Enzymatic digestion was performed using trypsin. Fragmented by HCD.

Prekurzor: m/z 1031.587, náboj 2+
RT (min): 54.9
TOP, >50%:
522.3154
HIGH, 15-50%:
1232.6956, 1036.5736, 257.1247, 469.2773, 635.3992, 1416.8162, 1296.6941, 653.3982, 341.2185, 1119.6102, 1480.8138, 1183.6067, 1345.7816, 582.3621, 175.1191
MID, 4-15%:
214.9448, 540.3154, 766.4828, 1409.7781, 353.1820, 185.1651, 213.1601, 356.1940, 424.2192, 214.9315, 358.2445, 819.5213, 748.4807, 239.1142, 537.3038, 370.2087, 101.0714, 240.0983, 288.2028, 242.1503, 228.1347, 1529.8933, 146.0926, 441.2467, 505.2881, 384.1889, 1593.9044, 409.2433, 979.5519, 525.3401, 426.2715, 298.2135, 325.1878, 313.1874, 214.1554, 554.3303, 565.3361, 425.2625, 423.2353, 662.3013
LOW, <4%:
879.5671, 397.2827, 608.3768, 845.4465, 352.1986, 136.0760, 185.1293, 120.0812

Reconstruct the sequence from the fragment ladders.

The precursor sits at m/z 1031.587 with charge 2+, so the neutral mass is 2061.159 Da.

From a start of water plus a proton (19.018), the y ions read from the C-terminal end:
y1 175.1191: +156.1013 = R
y2 288.2028: +113.0837 = L/I
y3 425.2625: +137.0597 = H
y4 522.3154: +97.0529 = P
y5 635.3992: +113.0838 = L/I
y6 748.4807: +113.0815 = L/I
y7 819.5213: +71.0406 = A
y8 979.5519: +160.0306 = C(+57.02)
y9 1036.5736: +57.0217 = G
y10 1183.6067: +147.0331 = M(+15.99)
y11 1296.6941: +113.0874 = L/I
y12 1409.7781: +113.0840 = L/I
y13 1480.8138: +71.0357 = A
y14 1593.9044: +113.0906 = L/I
Subtract the last y ion from the whole peptide (MH+): 468.26 = unidentified residues

Start at 1.007 (a proton) and follow the b series from the N-terminus:
b2 213.1601: +212.1528 = a gap consistent with L/I + V
b3 341.2185: +128.0584 = Q
b4 469.2773: +128.0588 = Q
b5 582.3621: +113.0848 = L/I
b6 653.3982: +71.0361 = A
b7 766.4828: +113.0846 = L/I
b8 879.5671: +113.0843 = L/I

These steps get as far as [212.1528]QQLALLM(+15.99)GC(+57.02)ALLPHLR, leaving the gaps open. I and L are not distinguished.

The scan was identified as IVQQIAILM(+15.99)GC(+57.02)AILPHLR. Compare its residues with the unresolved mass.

- IV: calculated 212.152, observed 212.1528
The whole peptide comes to 2061.159 Da, against 2061.159 measured.

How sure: almost certain, 99%
Annotated peaks: {"101.0714": "Q immonium", "175.1191": "y1", "185.1293": "internal IA", "185.1651": "a2", "213.1601": "b2", "214.1554": "internal QI-28", "228.1347": "internal VQ", "242.1503": "internal QI", "257.1247": "internal QQ", "288.2028": "y2", "298.2135": "internal IAI", "313.1874": "internal QIA", "341.2185": "b3", "356.1940": "internal VQQ", "370.2087": "internal QQI", "425.2625": "y3", "426.2715": "internal QIAI", "441.2467": "internal QQIA", "469.2773": "b4", "505.2881": "y4-17", "522.3154": "y4", "565.3361": "b5-17", "582.3621": "b5", "635.3992": "y5", "653.3982": "b6", "748.4807": "y6", "766.4828": "b7", "819.5213": "y7", "879.5671": "b8", "979.5519": "y8", "1036.5736": "y9", "1119.6102": "y10-64", "1183.6067": "y10", "1232.6956": "y11-64", "1296.6941": "y11", "1345.7816": "y12-64", "1409.7781": "y12", "1416.8162": "y13-64", "1480.8138": "y13", "1529.8933": "y14-64", "1593.9044": "y14"}